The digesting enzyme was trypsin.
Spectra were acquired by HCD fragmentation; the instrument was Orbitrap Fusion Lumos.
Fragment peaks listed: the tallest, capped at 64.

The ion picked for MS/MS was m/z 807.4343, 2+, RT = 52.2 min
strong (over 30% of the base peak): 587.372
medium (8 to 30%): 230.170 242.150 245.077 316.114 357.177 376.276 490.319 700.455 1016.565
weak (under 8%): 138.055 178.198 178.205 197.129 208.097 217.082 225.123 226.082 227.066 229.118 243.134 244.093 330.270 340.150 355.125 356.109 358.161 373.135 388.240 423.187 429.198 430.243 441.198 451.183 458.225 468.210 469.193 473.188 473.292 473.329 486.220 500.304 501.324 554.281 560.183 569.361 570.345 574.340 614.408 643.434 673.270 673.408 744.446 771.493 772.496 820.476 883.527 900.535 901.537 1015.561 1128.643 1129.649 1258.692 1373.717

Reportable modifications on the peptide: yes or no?
Yes, it is modified: a TMT 6/10/11-plex tag on K12.

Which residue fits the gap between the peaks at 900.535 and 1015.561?
The observed gap, 115.026, agrees with the residue mass of aspartate (D), 115.027.

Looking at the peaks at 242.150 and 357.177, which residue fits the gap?
Observed 115.027, residue mass 115.027, matched to aspartate (D).

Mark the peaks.
y1 +K[+229.1629]	376.276
y2 +N	490.319
y3 +P	587.372
y4 +L	700.455
y5 +A	771.493
y6 +E	900.535
y7 +D	1015.561
y8 +I	1128.643
b2 +LQ	242.150
b3 +D	357.177
b4 +E	486.220
y2-NH3	473.292
y3-H2O	569.361
y3-NH3	570.345
b2-NH3	225.123
b3-NH3	340.150
b4-H2O	468.210
b4-NH3	469.193
a4	458.225
int DE-CO	217.082
int DE-H2O	227.066
int ID	229.118
int EI	243.134
int QD	244.093
int DE	245.077
int DEA	316.114
int QDE-H2O	355.125
int DEI	358.161
int QDE	373.135
int IDEA	429.198
int DEID	473.188
tag ion	230.170

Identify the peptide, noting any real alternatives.
LQDEIDEALPNK[+229.1629]
Assignment confidence: 99%

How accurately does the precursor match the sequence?
Expected m/z 807.4328; deviation +1.8 ppm.

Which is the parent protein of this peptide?
Cytochrome P450 3A11 (Cyp3a11, Q64459), residues 332 to 343.